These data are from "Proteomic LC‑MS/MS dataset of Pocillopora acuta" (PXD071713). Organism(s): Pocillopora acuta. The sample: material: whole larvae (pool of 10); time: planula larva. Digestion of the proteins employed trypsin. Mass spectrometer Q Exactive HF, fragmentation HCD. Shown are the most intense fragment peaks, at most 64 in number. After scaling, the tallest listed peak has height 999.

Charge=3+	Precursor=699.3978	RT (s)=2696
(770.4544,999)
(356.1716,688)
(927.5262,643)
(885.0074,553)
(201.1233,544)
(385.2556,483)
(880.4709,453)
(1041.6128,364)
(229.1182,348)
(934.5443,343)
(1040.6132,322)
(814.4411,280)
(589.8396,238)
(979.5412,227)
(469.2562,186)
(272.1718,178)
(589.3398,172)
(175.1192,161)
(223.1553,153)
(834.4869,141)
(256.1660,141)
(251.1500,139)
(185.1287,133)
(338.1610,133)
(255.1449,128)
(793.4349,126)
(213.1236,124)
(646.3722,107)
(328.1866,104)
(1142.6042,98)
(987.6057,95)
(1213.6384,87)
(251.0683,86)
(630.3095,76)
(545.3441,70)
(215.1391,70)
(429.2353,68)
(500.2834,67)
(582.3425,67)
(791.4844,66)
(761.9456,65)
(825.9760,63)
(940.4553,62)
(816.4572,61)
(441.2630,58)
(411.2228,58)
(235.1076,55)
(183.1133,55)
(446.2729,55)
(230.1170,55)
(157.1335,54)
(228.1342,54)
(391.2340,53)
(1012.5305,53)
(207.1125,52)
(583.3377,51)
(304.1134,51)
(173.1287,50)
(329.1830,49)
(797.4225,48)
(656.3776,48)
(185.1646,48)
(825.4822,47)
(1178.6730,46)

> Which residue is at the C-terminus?
Arginine, symbol R.

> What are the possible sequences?
1. DIVTQPGERLPVFVVLASR 0.99

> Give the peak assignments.
175.1192 [y1], 446.2729 [y4], 545.3441 [y5], 791.4844 [y7], 987.6057 [y9], 770.4544 [y14++], 834.4869 [y15++], 885.0074 [y16++], 934.5443 [y17++], 229.1182 [b2], 328.1866 [b3], 429.2353 [b4], 825.9760 [b15++], 761.9456 [y14-NH3++], 825.4822 [y15-H2O++], 411.2228 [b4-H2O], 201.1233 [a2], 329.1830 [VTQ internal]

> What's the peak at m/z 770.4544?
m/z 770.4544 is y14++: the last 14 residues (PGERLPVFVVLASR), charge 2+.

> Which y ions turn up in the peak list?
y1, y4, y5, y7, y9, y14, y15, y16 and y17.

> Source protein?
Sortilin-related receptor (PMEA_00004050, A0AAU9WHT0, Pocillopora meandrina), residues 952 to 970.